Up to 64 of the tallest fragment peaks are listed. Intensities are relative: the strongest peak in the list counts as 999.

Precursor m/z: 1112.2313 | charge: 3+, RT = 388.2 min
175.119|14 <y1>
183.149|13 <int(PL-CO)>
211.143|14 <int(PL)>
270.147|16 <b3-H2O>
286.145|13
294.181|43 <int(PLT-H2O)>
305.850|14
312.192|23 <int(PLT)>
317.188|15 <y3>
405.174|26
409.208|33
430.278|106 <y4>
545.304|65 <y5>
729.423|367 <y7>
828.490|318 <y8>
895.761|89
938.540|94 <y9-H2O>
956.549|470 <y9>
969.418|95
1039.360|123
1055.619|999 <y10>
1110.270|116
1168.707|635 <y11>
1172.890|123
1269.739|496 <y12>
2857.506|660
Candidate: SSLEAYM(+15.99)NHLQATYDDPLTIVQVALDLAAR, fairly confident, 90%
Formula: C146H232N38O49S
Monoisotopic mass: 3333.6551 Da
Mass error: +5.1 ppm
Explained intensity: 74%
Backbone bonds with an ion: 10 of 29

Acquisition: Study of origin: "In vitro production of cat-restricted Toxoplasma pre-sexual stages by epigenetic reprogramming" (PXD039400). Species in the dataset: Homo sapiens and Toxoplasma gondii RH. Sample details: strain: RH AP2XII-1 mAID / AP2XI-2 mAID; material: infected human foreskin fibroblast cells; genotype: AP2XII-1 and AP2XI-2 conditional double knockdown (auxin-inducible degron); treatment: indole-3-acetic acid (AP2 depletion); time: 48 h; medium: DMEM with 10% fetal bovine serum. The enzyme used for digestion was trypsin. Acquisition was done on Q Exactive HF.